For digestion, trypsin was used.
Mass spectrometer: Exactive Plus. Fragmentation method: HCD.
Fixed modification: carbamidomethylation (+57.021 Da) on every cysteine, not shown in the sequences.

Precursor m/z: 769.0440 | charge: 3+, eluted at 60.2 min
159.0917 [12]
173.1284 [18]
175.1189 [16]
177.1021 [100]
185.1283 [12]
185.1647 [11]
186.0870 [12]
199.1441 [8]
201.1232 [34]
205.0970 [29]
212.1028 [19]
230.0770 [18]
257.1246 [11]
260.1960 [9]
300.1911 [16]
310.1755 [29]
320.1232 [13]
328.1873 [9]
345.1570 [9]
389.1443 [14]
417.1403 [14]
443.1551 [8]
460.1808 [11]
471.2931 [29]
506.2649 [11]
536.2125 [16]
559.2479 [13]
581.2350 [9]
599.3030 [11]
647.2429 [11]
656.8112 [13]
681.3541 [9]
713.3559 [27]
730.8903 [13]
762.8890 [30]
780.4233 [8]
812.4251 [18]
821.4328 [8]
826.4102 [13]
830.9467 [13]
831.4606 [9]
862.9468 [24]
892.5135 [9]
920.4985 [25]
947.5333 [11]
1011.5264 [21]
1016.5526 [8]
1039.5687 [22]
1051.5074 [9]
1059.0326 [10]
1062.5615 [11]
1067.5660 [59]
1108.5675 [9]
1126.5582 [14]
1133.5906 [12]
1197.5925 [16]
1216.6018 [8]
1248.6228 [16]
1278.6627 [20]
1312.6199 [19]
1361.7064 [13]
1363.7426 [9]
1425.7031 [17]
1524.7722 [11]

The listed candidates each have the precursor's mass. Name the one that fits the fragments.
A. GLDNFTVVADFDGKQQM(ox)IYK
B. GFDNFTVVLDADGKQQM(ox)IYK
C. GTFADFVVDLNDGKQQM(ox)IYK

The answer is B.

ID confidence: high, 99%
Peak labels:
mz,ion
173.1284,int TV-CO
177.1021,a2
199.1441,int VV
201.1232,int TV
205.0970,b2
230.0770,int DN
257.1246,int QQ
300.1911,int TVV
310.1755,y2
320.1232,b3
328.1873,int VLD
417.1403,b4-NH3
506.2649,y8²⁺
581.2350,b5
599.3030,y10²⁺
656.8112,y11²⁺
681.3541,y12-CH4SO²⁺
713.3559,y12²⁺
730.8903,y13-CH4SO²⁺
762.8890,y13²⁺
780.4233,y14-CH4SO²⁺
812.4251,y14²⁺
826.4102,y6
830.9467,y15-CH4SO²⁺
862.9468,y15²⁺
947.5333,y8-CH4SO
1011.5264,y8
1062.5615,y9-CH4SO
1126.5582,y9
1133.5906,y10-CH4SO
1197.5925,y10
1248.6228,y11-CH4SO
1312.6199,y11
1361.7064,y12-CH4SO
1425.7031,y12
1524.7722,y13